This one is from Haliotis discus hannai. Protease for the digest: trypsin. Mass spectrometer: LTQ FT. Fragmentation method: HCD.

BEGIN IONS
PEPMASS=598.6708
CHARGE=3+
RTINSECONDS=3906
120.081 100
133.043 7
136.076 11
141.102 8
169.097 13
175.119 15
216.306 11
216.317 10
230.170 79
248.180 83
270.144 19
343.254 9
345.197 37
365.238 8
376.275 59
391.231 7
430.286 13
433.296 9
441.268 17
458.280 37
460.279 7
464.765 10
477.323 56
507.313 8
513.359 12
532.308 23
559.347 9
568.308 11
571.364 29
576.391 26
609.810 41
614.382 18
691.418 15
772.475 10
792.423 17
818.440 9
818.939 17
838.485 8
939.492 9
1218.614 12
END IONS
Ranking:
1. (tmt)-YRPYFFDVTK(tmt)	0.99
Precursor mass error: -0.7 ppm
Matched intensity: 52%
Source protein: Hemocyanin type 1 (A0A7R6RYX0)
Cleavage: one end was not made by the enzyme
Residues whose order the peaks leave open: Y1-F5
Peak assignments: 120.081: imm F, 136.076: imm Y, 230.170: whole tag, 365.238: a1, 376.275: y1, 477.323: y2, 532.308: b2-NH3, 576.391: y3, 609.810: b7++, 691.418: y4, 792.423: b4-NH3, 838.485: y5, 939.492: b5-NH3, 1218.614: b7